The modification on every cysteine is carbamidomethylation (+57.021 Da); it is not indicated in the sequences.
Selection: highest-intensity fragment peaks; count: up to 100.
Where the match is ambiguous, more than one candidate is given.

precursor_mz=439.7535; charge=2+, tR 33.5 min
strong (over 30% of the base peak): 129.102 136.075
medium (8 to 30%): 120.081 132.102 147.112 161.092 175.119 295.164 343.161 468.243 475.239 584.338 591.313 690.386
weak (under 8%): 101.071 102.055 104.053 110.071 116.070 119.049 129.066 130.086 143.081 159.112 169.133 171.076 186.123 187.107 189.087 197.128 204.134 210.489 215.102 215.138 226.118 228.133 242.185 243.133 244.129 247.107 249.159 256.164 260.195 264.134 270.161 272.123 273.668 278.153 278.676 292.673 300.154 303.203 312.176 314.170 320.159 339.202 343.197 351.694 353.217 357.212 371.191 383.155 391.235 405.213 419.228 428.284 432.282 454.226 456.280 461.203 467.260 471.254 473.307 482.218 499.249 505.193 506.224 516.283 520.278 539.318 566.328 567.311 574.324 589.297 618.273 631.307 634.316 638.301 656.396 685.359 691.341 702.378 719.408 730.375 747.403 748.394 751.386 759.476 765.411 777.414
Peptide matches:
1) LKDVQYI (confidence 99%)
Chemical formula: C41H67N9O12
Monoisotopic mass: 877.4909 Da
Matched intensity: 40%
Backbone bonds with an ion: 6 of 6
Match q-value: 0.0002
Measured neutral mass: 877.492 Da
Order taken from the database: none
Peak labels:
136.075 → imm(Y)
132.102 → y1
295.164 → y2
343.161 → DVQ internal
584.338 → b5
357.212 → b3
101.071 → imm(Q)
242.185 → b2
747.403 → b6
567.311 → b5-17
765.411 → y6
456.280 → b4
471.254 → KDVQ internal
343.197 → KDV internal
428.284 → a4
506.224 → DVQY internal
292.673 → b5^2
566.328 → b5-18
719.408 → a6
730.375 → b6-17
405.213 → y3-18
339.202 → b3-18

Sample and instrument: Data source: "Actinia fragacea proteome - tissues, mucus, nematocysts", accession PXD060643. Taxon: Actinia fragacea. Recorded for this sample: material: nematocysts; extract: SDT buffer protein extract, trypsin digest. Digestion enzyme: trypsin. The mass spectrometer used for acquisition was Q Exactive HF.